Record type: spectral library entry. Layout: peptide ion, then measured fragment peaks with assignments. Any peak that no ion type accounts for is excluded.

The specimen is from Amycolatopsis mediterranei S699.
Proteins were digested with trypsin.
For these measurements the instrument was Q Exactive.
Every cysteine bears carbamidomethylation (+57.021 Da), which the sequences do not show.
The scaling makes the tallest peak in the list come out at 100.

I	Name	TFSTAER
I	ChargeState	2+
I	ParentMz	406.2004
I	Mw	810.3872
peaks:
m_z 74.0605 h 16 ion a1
m_z 84.0447 h 5 ion Imm-E-H2O
m_z 102.0553 h 1 ion Imm-E
m_z 120.0808 h 20 ion Imm-F
m_z 158.0932 h 3 ion y1-NH3
m_z 175.1188 h 17 ion y1
m_z 201.0873 h 1 ion AE internal
m_z 221.1279 h 100 ion a2
m_z 249.1226 h 10 ion b2
m_z 287.1342 h 2 ion y2-NH3
m_z 304.1624 h 1 ion y2
m_z 358.1698 h 3 ion y3-NH3
m_z 476.2459 h 10 ion y4
m_z 545.2643 h 4 ion y5-H2O
m_z 563.2769 h 78 ion y5
m_z 710.3410 h 3 ion y6
END
Probability: 99%

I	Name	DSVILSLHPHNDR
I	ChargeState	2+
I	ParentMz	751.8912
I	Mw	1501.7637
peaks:
m_z 110.0716 h 24 ion Imm-H
m_z 175.1191 h 22 ion y1
m_z 284.1236 h 51 ion b3-H2O
m_z 302.1342 h 52 ion b3
m_z 415.2189 h 24 ion b4
m_z 597.3210 h 15 ion b6-H2O
m_z 601.3260 h 10 ion y10++
m_z 638.2988 h 100 ion y5
m_z 775.3634 h 45 ion y6
m_z 865.4797 h 6 ion b8
m_z 888.4427 h 16 ion y7
m_z 975.4786 h 54 ion y8
m_z 1088.5630 h 43 ion y9
m_z 1201.6355 h 8 ion y10
END
Probability: 99%

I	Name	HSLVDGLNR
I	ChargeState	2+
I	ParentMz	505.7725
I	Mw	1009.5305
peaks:
m_z 72.0813 h 37 ion Imm-V
m_z 86.0968 h 15 ion Imm-L/I
m_z 110.0714 h 100 ion Imm-H
m_z 175.1189 h 10 ion y1
m_z 197.1033 h 6 ion a2
m_z 225.0980 h 31 ion b2
m_z 272.1366 h 4 ion y2-NH3
m_z 338.1821 h 4 ion b3
m_z 459.2667 h 28 ion y4
m_z 496.7665 h 21 ion prec-H2O++
m_z 574.2932 h 9 ion y5
m_z 673.3575 h 14 ion y6
m_z 786.4456 h 20 ion y7
m_z 873.4774 h 28 ion y8
END
Probability: 99%

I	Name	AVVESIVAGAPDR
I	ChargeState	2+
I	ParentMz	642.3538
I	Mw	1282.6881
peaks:
m_z 143.1176 h 43 ion a2
m_z 171.1127 h 55 ion b2
m_z 171.1484 h 50 ion VV-CO internal
m_z 175.1192 h 43 ion y1
m_z 199.1432 h 27 ion VV internal
m_z 201.1238 h 14 ion SI internal
m_z 229.1180 h 18 ion VE internal
m_z 270.1806 h 16 ion b3
m_z 370.1709 h 9 ion y3-NH3
m_z 387.1949 h 17 ion y3
m_z 458.2365 h 13 ion y4
m_z 515.2576 h 59 ion y5
m_z 586.2925 h 68 ion y6
m_z 685.3624 h 100 ion y7
m_z 798.4498 h 27 ion y8
m_z 885.4772 h 55 ion y9
m_z 1014.5223 h 44 ion y10
m_z 1113.5813 h 19 ion y11
END
Probability: 99%